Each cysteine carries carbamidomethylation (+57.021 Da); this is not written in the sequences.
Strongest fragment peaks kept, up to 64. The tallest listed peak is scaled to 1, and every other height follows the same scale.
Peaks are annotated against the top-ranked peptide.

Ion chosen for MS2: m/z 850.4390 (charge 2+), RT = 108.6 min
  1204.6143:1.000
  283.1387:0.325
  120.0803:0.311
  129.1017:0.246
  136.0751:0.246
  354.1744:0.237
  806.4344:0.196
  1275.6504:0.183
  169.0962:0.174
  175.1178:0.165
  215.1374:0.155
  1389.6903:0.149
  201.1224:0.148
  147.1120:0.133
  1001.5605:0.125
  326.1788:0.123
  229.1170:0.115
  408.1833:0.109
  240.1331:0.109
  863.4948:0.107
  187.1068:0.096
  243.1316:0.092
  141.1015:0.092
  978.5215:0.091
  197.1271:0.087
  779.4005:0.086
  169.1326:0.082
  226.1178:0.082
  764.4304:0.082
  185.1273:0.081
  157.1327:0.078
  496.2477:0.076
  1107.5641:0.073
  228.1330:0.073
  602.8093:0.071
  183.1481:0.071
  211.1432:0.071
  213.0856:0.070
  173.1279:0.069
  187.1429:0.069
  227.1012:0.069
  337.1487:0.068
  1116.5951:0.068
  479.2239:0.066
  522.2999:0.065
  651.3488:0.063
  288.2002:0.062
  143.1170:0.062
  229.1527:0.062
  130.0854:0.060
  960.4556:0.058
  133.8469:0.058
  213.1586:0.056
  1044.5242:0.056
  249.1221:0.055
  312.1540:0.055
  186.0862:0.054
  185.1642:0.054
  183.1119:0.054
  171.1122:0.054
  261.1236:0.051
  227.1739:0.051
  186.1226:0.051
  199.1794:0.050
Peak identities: imm. F 120.0803; y1 175.1178; b3 240.1331; int. PAN 283.1387; int. APAN 354.1744; b5-17 408.1833; b6-17 479.2239; b6 496.2477; y4 522.2999; y10^2+ 602.8093; y5 651.3488; y6 764.4304; y14^2+ 779.4005; y7 863.4948; y8 978.5215; y9 1107.5641; y10 1204.6143; y11 1275.6504; y12 1389.6903
Top hit: AAPANAPEDVIEFVTR
Confidence: firm
Competing matches: -
Elemental formula: C75H118N20O25; Theoretical neutral mass: 1698.8577 Da; Precursor mass error: +3.4 ppm; Intensity explained: 46%; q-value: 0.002; Measured neutral mass: 1698.863 Da; Termini: one end was not made by the enzyme

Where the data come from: Digestion of the proteins employed trypsin. Setup: Q Exactive Plus, HCD.